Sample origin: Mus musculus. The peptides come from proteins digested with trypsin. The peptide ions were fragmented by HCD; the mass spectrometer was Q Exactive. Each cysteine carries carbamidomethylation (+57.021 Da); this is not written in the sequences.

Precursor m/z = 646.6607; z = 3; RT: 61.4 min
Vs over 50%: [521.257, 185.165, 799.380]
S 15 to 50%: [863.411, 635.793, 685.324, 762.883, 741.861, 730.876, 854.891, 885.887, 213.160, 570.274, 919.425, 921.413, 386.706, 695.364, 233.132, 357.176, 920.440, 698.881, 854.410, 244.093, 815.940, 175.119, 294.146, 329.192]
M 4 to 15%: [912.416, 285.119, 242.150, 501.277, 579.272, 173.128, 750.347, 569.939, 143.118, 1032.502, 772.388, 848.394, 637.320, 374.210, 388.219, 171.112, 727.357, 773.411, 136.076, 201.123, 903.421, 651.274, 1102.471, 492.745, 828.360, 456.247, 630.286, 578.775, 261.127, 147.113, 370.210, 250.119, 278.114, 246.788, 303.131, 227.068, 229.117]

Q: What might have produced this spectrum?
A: VLQDLVNDGPDDRPAGTR, 0.99

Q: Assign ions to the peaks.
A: 175.12 = y1, 185.17 = a2, 201.12 = int(DL-CO), 213.16 = b2, 229.12 = int(DL), 242.15 = int(LQ), 244.09 = int(QD), 329.19 = y6 2+, 357.18 = int(LQD), 386.71 = y7 2+, 456.25 = b4, 492.75 = y9 2+, 501.28 = y5, 521.26 = y10 2+, 578.78 = y11 2+, 635.79 = y12 2+, 685.32 = y13 2+, 741.86 = y14 2+, 799.38 = y15 2+, 854.41 = y16-H2O 2+, 854.89 = y16-NH3 2+, 863.41 = y16 2+

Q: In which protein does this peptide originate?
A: PDZ and LIM domain protein 3 (Pdlim3, O70209), residues 207 to 224.

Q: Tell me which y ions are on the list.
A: y1, y5, y6, y7, y9, y10, y11, y12, y13, y14, y15 and y16.

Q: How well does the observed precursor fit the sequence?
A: Calculated m/z: 646.6607; error: 0.0 ppm.

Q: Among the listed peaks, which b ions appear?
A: b2 and b4.